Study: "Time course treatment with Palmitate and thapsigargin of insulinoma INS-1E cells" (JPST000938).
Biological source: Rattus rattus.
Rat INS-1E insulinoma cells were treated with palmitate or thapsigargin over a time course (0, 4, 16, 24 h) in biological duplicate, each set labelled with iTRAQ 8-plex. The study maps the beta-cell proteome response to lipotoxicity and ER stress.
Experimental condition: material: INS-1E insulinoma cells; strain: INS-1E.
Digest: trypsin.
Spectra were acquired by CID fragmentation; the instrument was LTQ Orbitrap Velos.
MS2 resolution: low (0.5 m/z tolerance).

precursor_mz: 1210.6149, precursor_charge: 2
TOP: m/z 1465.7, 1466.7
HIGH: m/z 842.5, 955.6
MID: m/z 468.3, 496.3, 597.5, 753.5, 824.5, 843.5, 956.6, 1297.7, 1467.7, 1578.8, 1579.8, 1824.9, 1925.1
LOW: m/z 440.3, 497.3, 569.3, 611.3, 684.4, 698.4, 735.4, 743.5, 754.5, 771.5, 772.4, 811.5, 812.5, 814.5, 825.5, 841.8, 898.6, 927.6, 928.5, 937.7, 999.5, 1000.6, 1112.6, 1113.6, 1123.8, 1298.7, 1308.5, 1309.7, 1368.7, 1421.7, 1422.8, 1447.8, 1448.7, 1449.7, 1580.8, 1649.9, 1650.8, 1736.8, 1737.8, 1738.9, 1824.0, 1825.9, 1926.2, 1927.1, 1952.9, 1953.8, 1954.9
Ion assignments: [(440.3, "a1"), (468.3, "b1"), (496.3, "y4"), (497.3, "y4 iso1"), (569.3, "a2"), (597.5, "b2"), (611.3, "y5"), (684.4, "b3"), (698.4, "y6"), (743.5, "a4"), (753.5, "b4-H2O"), (754.5, "b4-H2O iso1"), (771.5, "b4"), (772.4, "b4 iso1"), (811.5, "y7"), (814.5, "a5"), (824.5, "b5-H2O"), (842.5, "b5"), (843.5, "b5 iso1"), (898.6, "y8"), (927.6, "a6"), (955.6, "b6"), (956.6, "b6 iso1"), (999.5, "y9"), (1000.6, "y9 iso1"), (1112.6, "y10"), (1113.6, "y10 iso1"), (1123.8, "b8"), (1297.7, "y12"), (1298.7, "y12 iso1"), (1368.7, "y13"), (1421.7, "b11"), (1422.8, "b11 iso1"), (1447.8, "y14-H2O"), (1448.7, "y14-NH3"), (1449.7, "y14-NH3 iso1"), (1465.7, "y14"), (1466.7, "y14 iso1"), (1578.8, "y15"), (1579.8, "y15 iso1"), (1649.9, "y16"), (1650.8, "y16 iso1"), (1736.8, "y17"), (1737.8, "y17 iso1"), (1824.0, "y18"), (1824.9, "y18 iso1"), (1925.1, "b16"), (1926.2, "b16 iso1"), (1952.9, "y19"), (1953.8, "y19 iso1")]
Proposed peptides:
* (itraq8)-YESSALPAGQLTSLSDYASR: confident
Chemical formula: C98[13C]7H166N27[15N]O37; Mass error: -0.9 ppm; Bonds covered: 15 of 19; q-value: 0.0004; Protein match: Heat shock protein 75 kDa, mitochondrial (Trap1, Q5XHZ0)